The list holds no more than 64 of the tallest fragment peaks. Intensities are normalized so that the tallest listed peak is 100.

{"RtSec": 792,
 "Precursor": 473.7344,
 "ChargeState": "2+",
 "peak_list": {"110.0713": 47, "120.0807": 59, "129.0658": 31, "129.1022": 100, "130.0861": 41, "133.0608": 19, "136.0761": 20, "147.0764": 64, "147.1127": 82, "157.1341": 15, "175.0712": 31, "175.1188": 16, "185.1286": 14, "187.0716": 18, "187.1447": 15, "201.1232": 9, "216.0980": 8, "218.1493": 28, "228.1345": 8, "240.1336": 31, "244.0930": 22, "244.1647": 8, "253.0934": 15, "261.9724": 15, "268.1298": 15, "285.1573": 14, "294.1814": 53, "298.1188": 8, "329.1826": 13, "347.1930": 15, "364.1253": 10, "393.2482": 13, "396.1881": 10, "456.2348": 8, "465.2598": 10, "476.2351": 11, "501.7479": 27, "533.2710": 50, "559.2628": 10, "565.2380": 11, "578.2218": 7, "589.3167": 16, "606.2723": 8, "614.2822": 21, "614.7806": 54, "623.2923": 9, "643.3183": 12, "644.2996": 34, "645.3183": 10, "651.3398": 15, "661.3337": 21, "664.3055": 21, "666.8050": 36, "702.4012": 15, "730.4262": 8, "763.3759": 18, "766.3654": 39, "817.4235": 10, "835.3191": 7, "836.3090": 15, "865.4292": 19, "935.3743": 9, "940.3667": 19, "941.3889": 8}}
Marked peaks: y1 +K at 147.1127; y2 +A at 218.1493; y3 +E at 347.1930; y4 +W at 533.2710; y5 +Q at 661.3337; y7 +GV at 817.4235; b2 +EG at 187.0716; y1-H2O at 129.1022; y1-NH3 at 130.0861; y2-NH3 at 201.1232; y3-H2O at 329.1826; y5-H2O at 643.3183; y5-NH3 at 644.2996; b3-H2O at 268.1298; b4-H2O at 396.1881; internal-GVQ at 285.1573
Proposed peptides: {"EGVQWEAK": "confident, 99%"}
Formula: C42H63N11O14
Theoretical neutral mass: 945.4556 Da
Precursor error: -1.4 ppm
Backbone bonds with an ion: 7 of 7
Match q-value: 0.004
Source protein: Chromodomain-helicase-DNA-binding protein 3 (CHD3, Q12873)
Species: Homo sapiens
Neutral mass: 945.454 Da
Order taken from the database: none

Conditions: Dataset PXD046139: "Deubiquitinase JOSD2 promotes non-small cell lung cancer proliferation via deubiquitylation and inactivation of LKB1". The sample under study is from Homo sapiens. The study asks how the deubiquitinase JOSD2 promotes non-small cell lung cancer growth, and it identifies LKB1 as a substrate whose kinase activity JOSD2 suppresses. Sample details: material: cell lysate affinity pull-down. The peptides result from digestion with trypsin. The mass spectrometer used was Q Exactive Plus, with HCD as the fragmentation method.